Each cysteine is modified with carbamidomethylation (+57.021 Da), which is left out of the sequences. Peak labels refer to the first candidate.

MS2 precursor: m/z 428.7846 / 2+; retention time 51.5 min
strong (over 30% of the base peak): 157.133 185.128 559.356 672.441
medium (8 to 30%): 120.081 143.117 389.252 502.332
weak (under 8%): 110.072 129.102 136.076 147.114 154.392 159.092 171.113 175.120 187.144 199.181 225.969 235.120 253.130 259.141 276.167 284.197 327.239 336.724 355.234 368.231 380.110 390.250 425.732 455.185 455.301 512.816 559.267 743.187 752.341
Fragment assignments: 175.120 = y(1); 276.167 = y(2); 389.252 = y(3); 502.332 = y(4); 559.356 = y(5); 672.441 = y(6); 336.724 = y(6)++; 185.128 = b(2); 355.234 = b(4); 259.141 = y(2)-NH3; 157.133 = a(2); 327.239 = a(4); 143.117 = internal-LG-CO; 171.113 = internal-LG; 284.197 = internal-LLG
Candidates, best first: {"ALLGLLTR": "secure, 99%"}
Chemical formula: C39H73N11O10 | Backbone bonds with an ion: 6 of 7 | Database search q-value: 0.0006 | Precursor neutral mass: 855.555 Da

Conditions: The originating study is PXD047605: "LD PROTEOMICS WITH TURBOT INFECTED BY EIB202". The origin of the sample is Scophthalmus maximus. The peptides come from proteins digested with trypsin. MS2 spectra: HCD, acquired on Q Exactive HF.